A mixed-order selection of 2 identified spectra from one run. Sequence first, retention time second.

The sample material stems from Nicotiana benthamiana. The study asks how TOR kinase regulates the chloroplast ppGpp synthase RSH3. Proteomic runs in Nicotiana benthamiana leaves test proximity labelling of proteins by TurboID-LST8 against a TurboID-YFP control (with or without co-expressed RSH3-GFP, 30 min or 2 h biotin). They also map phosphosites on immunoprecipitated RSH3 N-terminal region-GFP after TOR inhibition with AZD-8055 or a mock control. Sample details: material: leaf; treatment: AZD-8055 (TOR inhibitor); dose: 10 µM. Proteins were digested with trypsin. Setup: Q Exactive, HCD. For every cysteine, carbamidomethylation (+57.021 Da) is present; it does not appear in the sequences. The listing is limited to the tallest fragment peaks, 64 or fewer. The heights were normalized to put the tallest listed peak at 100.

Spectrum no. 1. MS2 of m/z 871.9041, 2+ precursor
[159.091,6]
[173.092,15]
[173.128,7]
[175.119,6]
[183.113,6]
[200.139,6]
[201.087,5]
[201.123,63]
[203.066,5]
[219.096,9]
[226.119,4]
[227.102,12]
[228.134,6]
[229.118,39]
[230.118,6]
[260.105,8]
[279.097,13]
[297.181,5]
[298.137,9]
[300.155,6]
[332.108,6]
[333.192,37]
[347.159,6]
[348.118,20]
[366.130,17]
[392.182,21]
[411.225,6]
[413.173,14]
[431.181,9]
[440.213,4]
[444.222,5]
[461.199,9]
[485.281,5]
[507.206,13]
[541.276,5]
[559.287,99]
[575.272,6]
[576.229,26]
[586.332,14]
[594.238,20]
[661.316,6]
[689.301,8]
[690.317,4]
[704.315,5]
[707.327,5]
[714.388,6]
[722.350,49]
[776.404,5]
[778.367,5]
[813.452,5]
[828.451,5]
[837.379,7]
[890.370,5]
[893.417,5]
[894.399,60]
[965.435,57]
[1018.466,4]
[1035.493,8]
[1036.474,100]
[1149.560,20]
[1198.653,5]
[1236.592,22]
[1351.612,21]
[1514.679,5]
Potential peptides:
1. DLYDSIAAGN[Deamidated]YPEWK (confidence 99%)
Assigned peaks: {"159.091": "immonium W", "201.123": "a2", "203.066": "internal-DS", "227.102": "internal-PE", "229.118": "b2", "279.097": "internal-YD", "333.192": "y2", "348.118": "internal-YDS-H2O", "366.130": "internal-YDS", "392.182": "b3", "444.222": "y3-H2O", "507.206": "b4", "541.276": "y4-H2O", "559.287": "y4", "576.229": "b5-H2O", "594.238": "b5", "707.327": "b6", "722.350": "y5", "778.367": "b7", "837.379": "y6", "894.399": "y7", "965.435": "y8", "1018.466": "y9-H2O", "1036.474": "y9", "1149.560": "y10", "1236.592": "y11", "1351.612": "y12", "1514.679": "y13"}
Elution time: 41.7 minutes

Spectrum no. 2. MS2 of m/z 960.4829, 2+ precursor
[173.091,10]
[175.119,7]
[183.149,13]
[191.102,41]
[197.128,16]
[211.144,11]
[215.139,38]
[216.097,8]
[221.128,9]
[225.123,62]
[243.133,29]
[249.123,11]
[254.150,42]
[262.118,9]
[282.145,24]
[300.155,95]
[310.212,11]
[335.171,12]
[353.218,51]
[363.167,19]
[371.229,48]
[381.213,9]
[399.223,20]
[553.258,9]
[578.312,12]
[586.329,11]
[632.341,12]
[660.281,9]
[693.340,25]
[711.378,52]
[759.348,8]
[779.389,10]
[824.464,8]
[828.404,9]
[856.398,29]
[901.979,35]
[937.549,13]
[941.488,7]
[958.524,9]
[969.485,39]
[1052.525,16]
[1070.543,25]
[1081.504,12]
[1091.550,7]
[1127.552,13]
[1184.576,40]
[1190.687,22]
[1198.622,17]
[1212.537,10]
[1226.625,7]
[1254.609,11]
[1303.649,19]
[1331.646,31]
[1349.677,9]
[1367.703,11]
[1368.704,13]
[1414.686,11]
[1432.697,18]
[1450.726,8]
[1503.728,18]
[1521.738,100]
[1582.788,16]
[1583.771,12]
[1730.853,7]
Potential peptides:
1. ELGVPIVMHDYLTGGFTA (confidence 99%)
Assigned peaks: {"173.091": "y2-H2O", "183.149": "internal-PI-CO", "191.102": "y2", "197.128": "internal-VP", "211.144": "internal-PI", "215.139": "a2", "216.097": "internal-TGG", "221.128": "internal-FT-CO", "225.123": "b2-H2O", "243.133": "b2", "249.123": "internal-FT", "254.150": "internal-GVP", "262.118": "internal-GGF", "282.145": "b3-H2O", "300.155": "b3", "310.212": "internal-VPI", "363.167": "internal-TGGF", "371.229": "a4", "381.213": "b4-H2O", "399.223": "b4", "553.258": "y6", "578.312": "internal-PIVMH", "693.340": "internal-PIVMHD", "958.524": "b9-H2O", "1081.504": "y10", "1091.550": "b10", "1212.537": "y11", "1226.625": "a11", "1254.609": "b11", "1349.677": "b12-H2O", "1367.703": "b12", "1368.704": "b12 iso1", "1450.726": "b13-H2O", "1503.728": "y14-H2O", "1521.738": "y14", "1582.788": "b15"}
Elution time: 48.4 minutes